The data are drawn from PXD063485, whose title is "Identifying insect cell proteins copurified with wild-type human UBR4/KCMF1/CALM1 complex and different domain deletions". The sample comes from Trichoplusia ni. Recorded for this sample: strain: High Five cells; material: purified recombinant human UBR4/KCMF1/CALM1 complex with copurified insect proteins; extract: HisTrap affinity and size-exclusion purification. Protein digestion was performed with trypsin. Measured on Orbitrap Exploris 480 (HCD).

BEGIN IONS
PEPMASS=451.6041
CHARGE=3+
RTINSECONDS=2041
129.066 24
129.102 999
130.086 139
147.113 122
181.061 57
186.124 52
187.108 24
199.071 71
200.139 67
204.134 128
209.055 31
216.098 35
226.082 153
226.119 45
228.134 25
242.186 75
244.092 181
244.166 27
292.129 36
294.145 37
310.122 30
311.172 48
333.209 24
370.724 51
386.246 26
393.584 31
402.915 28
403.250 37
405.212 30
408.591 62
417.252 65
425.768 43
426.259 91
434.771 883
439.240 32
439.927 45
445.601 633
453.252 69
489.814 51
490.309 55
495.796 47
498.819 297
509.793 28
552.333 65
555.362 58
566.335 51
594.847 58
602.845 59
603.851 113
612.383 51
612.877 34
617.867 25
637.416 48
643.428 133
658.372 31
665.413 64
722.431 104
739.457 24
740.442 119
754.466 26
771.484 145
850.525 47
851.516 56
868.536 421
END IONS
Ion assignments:
- 147.113: y1 +K
- 204.134: y2 +G
- 643.428: y6
- 771.484: y7 +Q
- 386.246: y7(2+)
- 868.536: y8 +P
- 434.771: y8(2+)
- 498.819: y9(2+) +K
- 555.362: y10(2+) +I
- 612.383: y11(2+) +N
- 408.591: y11(3+)
- 244.092: b2 +EN
- 603.851: b11(2+)
- 129.102: y1-H2O
- 130.086: y1-NH3
- 186.124: y2-H2O
- 187.108: y2-NH3
- 851.516: y8-NH3
- 426.259: y8-NH3(2+)
- 490.309: y9-NH3(2+)
- 226.082: b2-H2O
- 453.252: b8-H2O(2+)
- 509.793: b9-H2O(2+)
- 566.335: b10-H2O(2+)
- 594.847: b11-H2O(2+)
- 216.098: a2
- 445.601: precursor-H2O(3+)
- 200.139: int. NI-CO
- 226.119: int. PQ
- 228.134: int. NI
- 242.186: int. IK
- 439.240: int. PQGR
- 665.413: int. PQGRLI
ID: ENIKPQGRLIGK
Confidence in the match: firm
Next best: none found
Modified residues: none | Molecular formula: C59H105N19O17 | Calculated monoisotopic mass: 1351.7936 Da | Error: -2.3 ppm | Source protein: THO complex subunit 2 (LOC113508377, A0A7E5X1X0) | Protein positions: 547-558 | Organism: Trichoplusia ni | Residues the ladder does not order: G7-I10